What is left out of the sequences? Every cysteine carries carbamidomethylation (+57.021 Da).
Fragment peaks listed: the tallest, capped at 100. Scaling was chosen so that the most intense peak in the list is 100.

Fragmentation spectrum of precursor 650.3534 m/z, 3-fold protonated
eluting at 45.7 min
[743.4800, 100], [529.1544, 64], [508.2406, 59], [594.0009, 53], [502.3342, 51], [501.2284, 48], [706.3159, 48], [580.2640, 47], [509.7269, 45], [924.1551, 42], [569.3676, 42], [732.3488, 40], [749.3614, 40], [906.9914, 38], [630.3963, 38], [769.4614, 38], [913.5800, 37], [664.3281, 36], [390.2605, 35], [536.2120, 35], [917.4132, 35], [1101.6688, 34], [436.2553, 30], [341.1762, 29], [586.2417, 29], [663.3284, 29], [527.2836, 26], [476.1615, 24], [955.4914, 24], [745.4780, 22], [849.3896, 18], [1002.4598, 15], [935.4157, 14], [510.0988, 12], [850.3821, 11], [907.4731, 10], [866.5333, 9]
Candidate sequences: {"DPDHAAVAASTGLLQLLTR": "good"}
Theoretical neutral mass: 1948.0378 Da | Precursor error: +0.3 ppm | Explained intensity: 33% | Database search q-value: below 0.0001 | Protein: Protease HtpX homolog (htpX, B8H051) | Species: Caulobacter vibrioides | Residues whose order the peaks leave open: D1-A5, A6-V7, G12-L13, L16-R19
Labelled peaks: 502.3342 y4, 630.3963 y5, 743.4800 y6, 913.5800 y8, 1101.6688 y10, 536.2120 b5, 706.3159 b7, 935.4157 b10, 917.4132 b10-H2O, 509.7269 b11-H2O++

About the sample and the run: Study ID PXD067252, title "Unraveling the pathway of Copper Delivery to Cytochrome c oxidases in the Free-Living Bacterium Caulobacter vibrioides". Sample origin: Caulobacter vibrioides NA1000. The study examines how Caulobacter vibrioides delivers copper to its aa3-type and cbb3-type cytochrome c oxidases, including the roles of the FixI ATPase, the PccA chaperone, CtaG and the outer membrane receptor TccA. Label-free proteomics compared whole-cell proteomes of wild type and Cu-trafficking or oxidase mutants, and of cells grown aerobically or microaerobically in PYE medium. The sample: strain: NA1000; material: whole cells. Digest: trypsin. Mass spectrometer used: timsTOF Pro.